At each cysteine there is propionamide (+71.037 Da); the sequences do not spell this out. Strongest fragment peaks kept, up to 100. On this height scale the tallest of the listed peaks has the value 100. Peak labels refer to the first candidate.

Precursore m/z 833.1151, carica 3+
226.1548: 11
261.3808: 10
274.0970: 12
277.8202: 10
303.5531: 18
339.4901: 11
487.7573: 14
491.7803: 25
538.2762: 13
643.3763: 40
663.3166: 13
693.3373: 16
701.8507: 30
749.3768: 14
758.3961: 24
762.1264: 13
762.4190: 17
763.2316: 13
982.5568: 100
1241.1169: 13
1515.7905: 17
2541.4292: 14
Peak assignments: 643.38 y7+ | 982.56 y10+ +PLE | 491.78 y10++ | 226.15 b2+ +KP | 762.42 b7+ | 487.76 b9++ +PD | 538.28 b10++ +T | 701.85 b13++ +PTE | 1515.79 b14+ +L | 758.40 b14++ | 693.34 b13-NH3++ | 749.38 b14-H2O++
Peptide matches:
- KPSALQHPDTPTELPLEPAGSLAK	0.90
Modified residues: none
Molecular formula: C111H181N29O36
Calculated monoisotopic mass: 2496.3224 Da
Precursor mass error: +0.4 ppm
Explained intensity: 71%
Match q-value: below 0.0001
Taxon: Bos taurus
Measured neutral mass: 2496.323 Da

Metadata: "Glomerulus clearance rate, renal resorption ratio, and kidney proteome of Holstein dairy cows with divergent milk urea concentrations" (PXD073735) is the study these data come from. Taxon: Bos taurus. Experimental condition: strain: German Holstein; material: kidney cortex and medulla; medium: total mixed ration, 15% crude protein. Digestion of the proteins employed trypsin. The instrument in this experiment was Q Exactive HF.